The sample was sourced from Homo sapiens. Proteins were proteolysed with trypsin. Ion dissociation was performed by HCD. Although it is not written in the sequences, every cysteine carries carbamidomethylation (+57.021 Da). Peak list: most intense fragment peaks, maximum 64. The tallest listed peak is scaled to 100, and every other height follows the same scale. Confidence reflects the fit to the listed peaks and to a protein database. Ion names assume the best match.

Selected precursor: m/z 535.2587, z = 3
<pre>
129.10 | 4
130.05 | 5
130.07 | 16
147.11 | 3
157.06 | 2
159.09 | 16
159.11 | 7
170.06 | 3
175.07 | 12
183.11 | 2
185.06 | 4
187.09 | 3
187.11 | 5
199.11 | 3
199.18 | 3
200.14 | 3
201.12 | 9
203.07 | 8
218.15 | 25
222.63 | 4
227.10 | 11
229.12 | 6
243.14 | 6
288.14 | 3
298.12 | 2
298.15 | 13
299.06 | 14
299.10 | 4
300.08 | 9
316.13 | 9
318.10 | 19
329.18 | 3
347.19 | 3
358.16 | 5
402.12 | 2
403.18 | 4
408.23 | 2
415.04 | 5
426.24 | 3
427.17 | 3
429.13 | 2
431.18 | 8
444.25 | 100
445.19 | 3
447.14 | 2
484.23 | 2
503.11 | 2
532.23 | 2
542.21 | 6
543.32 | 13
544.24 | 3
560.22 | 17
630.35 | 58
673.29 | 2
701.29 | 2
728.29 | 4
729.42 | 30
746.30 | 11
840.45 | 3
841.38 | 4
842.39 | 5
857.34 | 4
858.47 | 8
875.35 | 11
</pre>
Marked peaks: y1-H2O at 129.10 | y1 at 147.11 | Imm-W at 159.09 | internal VS-CO at 159.11 | a2 at 175.07 | b2-H2O at 185.06 | internal VS at 187.11 | internal PE-CO at 199.11 | y2-H2O at 200.14 | y2-NH3 at 201.12 | b2 at 203.07 | y2 at 218.15 | y4++ at 222.63 | internal PE at 227.10 | internal DL at 229.12 | internal LE at 243.14 | b3-H2O at 300.08 | b3 at 318.10 | y3-H2O at 329.18 | y3 at 347.19 | internal DLE at 358.16 | a4 at 403.18 | y4-H2O at 426.24 | b4 at 431.18 | y4 at 444.25 | a5 at 532.23 | b5-H2O at 542.21 | y5 at 543.32 | internal DLEW at 544.24 | b5 at 560.22 | y6 at 630.35 | b6-H2O at 728.29 | y7 at 729.42 | b6 at 746.30 | y8-H2O at 840.45 | b7-H2O at 857.34 | y8 at 858.47 | b7 at 875.35
Ranking: {"DSDLEWEVSVPEAK": "99%"}
Cleavages seen: 12 of 13; Source protein: Interleukin-18 receptor accessory protein (IL18RAP, O95256); Taxon: Homo sapiens; Observed mass: 1602.754 Da; Residues the ladder does not order: D1-S2